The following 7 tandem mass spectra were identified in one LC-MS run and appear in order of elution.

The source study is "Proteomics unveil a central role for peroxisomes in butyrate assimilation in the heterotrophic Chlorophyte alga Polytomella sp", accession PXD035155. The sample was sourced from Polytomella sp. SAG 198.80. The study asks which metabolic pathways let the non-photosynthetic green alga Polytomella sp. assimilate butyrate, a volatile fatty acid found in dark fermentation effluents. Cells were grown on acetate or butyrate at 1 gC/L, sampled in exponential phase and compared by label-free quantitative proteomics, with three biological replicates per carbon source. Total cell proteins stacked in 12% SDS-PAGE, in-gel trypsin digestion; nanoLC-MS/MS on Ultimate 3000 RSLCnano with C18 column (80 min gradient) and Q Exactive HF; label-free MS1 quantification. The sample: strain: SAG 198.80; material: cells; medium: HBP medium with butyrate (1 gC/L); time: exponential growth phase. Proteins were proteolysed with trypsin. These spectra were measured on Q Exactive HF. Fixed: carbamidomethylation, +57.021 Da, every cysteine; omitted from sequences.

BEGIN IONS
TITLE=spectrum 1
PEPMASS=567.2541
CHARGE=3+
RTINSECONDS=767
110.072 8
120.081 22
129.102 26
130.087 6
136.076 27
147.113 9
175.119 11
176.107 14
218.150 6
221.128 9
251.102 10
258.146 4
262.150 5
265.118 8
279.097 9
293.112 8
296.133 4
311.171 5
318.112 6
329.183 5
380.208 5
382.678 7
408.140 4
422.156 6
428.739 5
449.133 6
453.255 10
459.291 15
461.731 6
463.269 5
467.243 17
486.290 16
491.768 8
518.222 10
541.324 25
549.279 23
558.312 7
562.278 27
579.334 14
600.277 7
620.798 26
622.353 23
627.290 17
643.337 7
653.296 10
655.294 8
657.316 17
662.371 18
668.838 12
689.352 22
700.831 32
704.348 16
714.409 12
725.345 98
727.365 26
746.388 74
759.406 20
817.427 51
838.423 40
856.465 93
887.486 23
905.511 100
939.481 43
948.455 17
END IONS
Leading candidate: FTM[Oxidation]DGEM[Oxidation]PHYLQAK
How sure: probable
Modifications: oxidation on M3 and oxidation on M7
Chemical formula: C74H110N18O24S2
Mass error: +1.3 ppm
Protein match: Aconitase/3-isopropylmalate dehydratase large subunit alpha/beta/alpha domain-containing protein (PPAR00522_LOCUS15009, A0A7S0YKB9)
Measured neutral mass: 1698.740 Da
Peak assignments: 110.072 (immonium H), 120.081 (immonium F), 129.102 (y_1-H2O), 130.087 (y_1-NH3), 136.076 (immonium Y), 147.113 (y_1), 218.150 (y_2), 221.128 (a_2), 329.183 (y_3-NH3), 380.208 (y_6(2+)), 428.739 (y_7(2+)), 449.133 (int. M[Oxidation]DGE), 459.291 (y_4), 622.353 (y_5), 759.406 (y_6), 856.465 (y_7)

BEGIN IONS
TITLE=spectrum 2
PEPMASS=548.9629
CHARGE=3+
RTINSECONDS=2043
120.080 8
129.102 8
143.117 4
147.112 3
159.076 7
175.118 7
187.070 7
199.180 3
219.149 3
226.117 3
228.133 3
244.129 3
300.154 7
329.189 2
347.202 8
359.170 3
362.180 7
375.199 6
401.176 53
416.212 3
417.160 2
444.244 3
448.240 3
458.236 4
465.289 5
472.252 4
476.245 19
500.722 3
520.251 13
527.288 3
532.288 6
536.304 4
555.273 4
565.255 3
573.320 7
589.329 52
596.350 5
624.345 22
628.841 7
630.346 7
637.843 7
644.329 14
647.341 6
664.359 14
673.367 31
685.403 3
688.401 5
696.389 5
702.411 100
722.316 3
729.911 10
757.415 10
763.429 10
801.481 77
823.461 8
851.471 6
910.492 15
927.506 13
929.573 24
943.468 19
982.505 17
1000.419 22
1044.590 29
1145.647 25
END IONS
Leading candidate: DALAETDKVILETAR
How sure: confident
Modifications: none
Chemical formula: C70H121N19O26
Mass error: -3.7 ppm
Protein match: H(+)-transporting two-sector ATPase (PPAR00522_LOCUS7494, A0A6U0VAK8)
Measured neutral mass: 1643.867 Da
Peak assignments: 159.076 (a_2), 175.118 (y_1), 187.070 (b_2), 244.129 (int. DK), 300.154 (b_3), 329.189 (y_3-H2O), 347.202 (y_3), 417.160 (int. AETD), 444.244 (int. TDKV), 458.236 (y_4-H2O), 465.289 (y_8(2+)), 476.245 (y_4), 589.329 (y_5), 628.841 (y_11-H2O(2+)), 637.843 (y_11(2+)), 664.359 (y_12-H2O(2+)), 673.367 (y_12(2+)), 702.411 (y_6), 729.911 (y_13(2+)), 801.481 (y_7), 929.573 (y_8), 943.468 (b_9), 1145.647 (y_10)

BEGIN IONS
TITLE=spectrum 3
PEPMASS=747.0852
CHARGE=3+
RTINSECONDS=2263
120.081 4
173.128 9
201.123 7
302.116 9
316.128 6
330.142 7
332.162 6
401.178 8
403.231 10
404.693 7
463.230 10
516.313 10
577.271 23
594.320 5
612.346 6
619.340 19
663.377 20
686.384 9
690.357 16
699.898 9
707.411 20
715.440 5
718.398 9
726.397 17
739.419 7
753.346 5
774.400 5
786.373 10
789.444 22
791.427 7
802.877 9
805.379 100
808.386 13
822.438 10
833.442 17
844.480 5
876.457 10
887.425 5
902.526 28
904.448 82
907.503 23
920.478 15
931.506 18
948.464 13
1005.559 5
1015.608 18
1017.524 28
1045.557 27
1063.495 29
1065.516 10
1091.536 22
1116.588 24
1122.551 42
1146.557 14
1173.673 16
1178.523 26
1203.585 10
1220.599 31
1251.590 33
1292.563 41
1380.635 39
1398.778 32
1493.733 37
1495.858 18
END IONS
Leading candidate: QFAAIVNPPQSAILAVGATDKK
How sure: probable
Modifications: none
Chemical formula: C101H167N27O30
Mass error: -1.5 ppm
Protein match: Acetyltransferase component of pyruvate dehydrogenase complex (PPAR00522_LOCUS18700, A0A7S0YMC2)
Measured neutral mass: 2238.234 Da
Peak assignments: 120.081 (immonium F), 330.142 (b_3-NH3), 401.178 (b_4-NH3), 612.346 (b_6-H2O), 619.340 (y_6), 699.898 (y_14(2+)), 718.398 (y_7), 726.397 (b_7-H2O), 739.419 (y_15-H2O(2+)), 789.444 (y_8), 902.526 (y_9), 920.478 (b_9-H2O), 1015.608 (y_10), 1173.673 (y_12), 1398.778 (y_14), 1495.858 (y_15)
Probably mixed in: SIMVWEIEEGNEDYAVAKR, charge 3, m/z 747.03; its peaks: 201.123 (b_2), 332.162 (b_3), 707.411 (y_6), 822.438 (y_7), 1122.551 (y_10), 1251.590 (y_11), 1380.635 (y_12)

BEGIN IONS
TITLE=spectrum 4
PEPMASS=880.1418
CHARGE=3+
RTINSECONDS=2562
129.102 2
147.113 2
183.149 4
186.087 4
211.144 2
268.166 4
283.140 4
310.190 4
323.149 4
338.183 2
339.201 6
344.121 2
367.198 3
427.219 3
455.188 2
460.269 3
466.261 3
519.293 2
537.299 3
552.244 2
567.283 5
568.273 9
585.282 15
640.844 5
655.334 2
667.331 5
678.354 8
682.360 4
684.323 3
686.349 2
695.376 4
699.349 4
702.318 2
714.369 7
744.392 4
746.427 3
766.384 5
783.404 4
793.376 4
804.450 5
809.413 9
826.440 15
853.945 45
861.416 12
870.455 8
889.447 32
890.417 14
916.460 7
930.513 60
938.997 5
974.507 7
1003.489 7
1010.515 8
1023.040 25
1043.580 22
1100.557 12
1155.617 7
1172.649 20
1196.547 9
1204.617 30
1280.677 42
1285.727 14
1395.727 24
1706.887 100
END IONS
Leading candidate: GQPLPTPAVAPITDPEHLATEAATIK
How sure: probable
Modifications: none
Chemical formula: C118H192N30O38
Mass error: +0.8 ppm
Protein match: CAP-Gly domain-containing protein (PPAR00522_LOCUS8085, A0A7S0UTP4)
Measured neutral mass: 2637.404 Da
Peak assignments: 129.102 (y_1-H2O), 147.113 (y_1), 186.087 (b_2), 268.166 (int. PAV), 283.140 (b_3), 339.201 (int. QPL), 367.198 (int. PTPA), 427.219 (int. PITD), 466.261 (int. PTPAV), 519.293 (y_10-NH3(2+)), 537.299 (int. PTPAVA), 640.844 (y_12(2+)), 744.392 (b_8-H2O), 804.450 (y_8), 853.945 (y_16(2+)), 938.997 (y_18(2+)), 974.507 (y_19(2+)), 1023.040 (y_20(2+)), 1280.677 (y_12), 1395.727 (y_13), 1706.887 (y_16)

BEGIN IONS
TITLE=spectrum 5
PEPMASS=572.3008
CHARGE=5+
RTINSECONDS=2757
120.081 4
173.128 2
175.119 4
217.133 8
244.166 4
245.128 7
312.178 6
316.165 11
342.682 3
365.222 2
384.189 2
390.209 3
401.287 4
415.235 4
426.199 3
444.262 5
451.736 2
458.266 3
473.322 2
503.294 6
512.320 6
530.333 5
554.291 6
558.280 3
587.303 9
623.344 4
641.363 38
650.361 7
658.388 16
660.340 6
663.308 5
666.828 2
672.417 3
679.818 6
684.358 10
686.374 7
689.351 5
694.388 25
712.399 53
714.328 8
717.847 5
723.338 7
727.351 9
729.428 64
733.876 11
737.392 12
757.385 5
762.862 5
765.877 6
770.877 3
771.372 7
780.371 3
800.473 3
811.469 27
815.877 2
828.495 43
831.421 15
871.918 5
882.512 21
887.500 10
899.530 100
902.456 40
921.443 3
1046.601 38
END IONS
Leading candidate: M[Oxidation]PGLAHPHLCLDSILEGISAGGAAGLKR
How sure: probable
Modifications: oxidation on M1
Chemical formula: C123H205N37O37S2
Mass error: -2.2 ppm
Protein match: 3-hydroxyacyl-CoA dehydrogenase (PPAR00522_LOCUS4198, A0A7S0UTE4)
Measured neutral mass: 2856.468 Da
Peak assignments: 175.119 (y_1), 365.222 (y_8(2+)), 444.262 (y_10(2+)), 473.322 (y_4), 641.363 (y_14-H2O(2+)), 650.361 (y_14(2+)), 672.417 (y_7), 679.818 (b_12(2+)), 712.399 (y_8-NH3), 714.328 (b_13-H2O(2+)), 723.338 (b_13(2+)), 729.428 (y_8), 770.877 (b_14-H2O(2+)), 800.473 (y_9), 887.500 (y_10)

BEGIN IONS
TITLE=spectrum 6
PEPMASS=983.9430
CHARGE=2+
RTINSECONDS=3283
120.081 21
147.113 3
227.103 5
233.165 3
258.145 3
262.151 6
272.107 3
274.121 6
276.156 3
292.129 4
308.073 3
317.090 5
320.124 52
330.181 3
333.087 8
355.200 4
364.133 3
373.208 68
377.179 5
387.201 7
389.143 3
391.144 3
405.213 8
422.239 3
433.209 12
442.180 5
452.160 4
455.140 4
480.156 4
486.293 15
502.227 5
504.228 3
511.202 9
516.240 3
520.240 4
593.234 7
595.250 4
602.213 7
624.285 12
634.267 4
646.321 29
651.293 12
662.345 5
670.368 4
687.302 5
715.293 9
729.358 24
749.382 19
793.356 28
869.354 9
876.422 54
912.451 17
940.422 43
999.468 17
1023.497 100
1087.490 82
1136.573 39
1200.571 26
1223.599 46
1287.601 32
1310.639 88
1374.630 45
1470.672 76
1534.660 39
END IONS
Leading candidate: GDFLCSSIFFM[Oxidation]CLPEK
How sure: confident
Modifications: oxidation on M11
Chemical formula: C88H131N19O26S3
Mass error: +2.0 ppm
Protein match: Phosphate acetyltransferase (PPAR00522_LOCUS16379, A0A7S0VCB8)
Measured neutral mass: 1965.871 Da
Peak assignments: 120.081 (immonium F), 147.113 (y_1), 227.103 (int. PE), 258.145 (y_2-H2O), 274.121 (int. LC), 276.156 (y_2), 292.129 (a_3), 308.073 (int. M[Oxidation]C), 320.124 (b_3), 355.200 (y_3-H2O), 373.208 (y_3), 405.213 (a_4), 433.209 (b_4), 442.180 (int. FFM[Oxidation]), 455.140 (int. FM[Oxidation]C), 486.293 (y_4), 593.234 (b_5), 646.321 (y_5), 729.358 (y_6-CH4SO), 793.356 (y_6), 876.422 (y_7-CH4SO), 940.422 (y_7), 1023.497 (y_8-CH4SO), 1087.490 (y_8), 1136.573 (y_9-CH4SO), 1200.571 (y_9), 1287.601 (y_10), 1310.639 (y_11-CH4SO), 1374.630 (y_11), 1470.672 (y_12-CH4SO), 1534.660 (y_12)

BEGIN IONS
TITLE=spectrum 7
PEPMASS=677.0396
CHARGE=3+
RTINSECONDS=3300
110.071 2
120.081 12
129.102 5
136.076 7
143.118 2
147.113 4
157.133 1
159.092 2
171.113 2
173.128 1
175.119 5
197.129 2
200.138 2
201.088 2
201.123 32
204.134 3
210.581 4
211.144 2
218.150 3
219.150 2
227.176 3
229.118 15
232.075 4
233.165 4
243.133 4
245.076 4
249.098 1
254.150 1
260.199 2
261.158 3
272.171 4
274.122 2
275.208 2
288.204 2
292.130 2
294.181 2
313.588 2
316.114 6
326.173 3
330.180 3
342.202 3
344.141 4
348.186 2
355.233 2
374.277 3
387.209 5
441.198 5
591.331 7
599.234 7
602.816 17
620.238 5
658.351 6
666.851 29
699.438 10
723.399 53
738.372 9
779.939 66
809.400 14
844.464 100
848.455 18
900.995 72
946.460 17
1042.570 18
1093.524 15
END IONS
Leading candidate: DLLELIQLQGLSDRYPR
How sure: confident
Modifications: none
Chemical formula: C90H149N25O28
Mass error: -1.7 ppm
Protein match: ABC transporter domain-containing protein (PPAR00522_LOCUS5800, A0A7S0UQV4)
Measured neutral mass: 2028.097 Da
Peak assignments: 136.076 (immonium Y), 143.118 (int. GL-CO), 171.113 (int. GL), 175.119 (y_1), 201.123 (a_2), 227.176 (int. LL), 229.118 (b_2), 243.133 (int. LE), 272.171 (y_2), 342.202 (b_3), 355.233 (int. LIQ), 591.331 (y_4), 602.816 (y_10(2+)), 658.351 (y_11-NH3(2+)), 666.851 (y_11(2+)), 723.399 (y_12(2+)), 779.939 (y_13(2+)), 844.464 (y_14(2+)), 900.995 (y_15(2+)), 946.460 (y_8-NH3)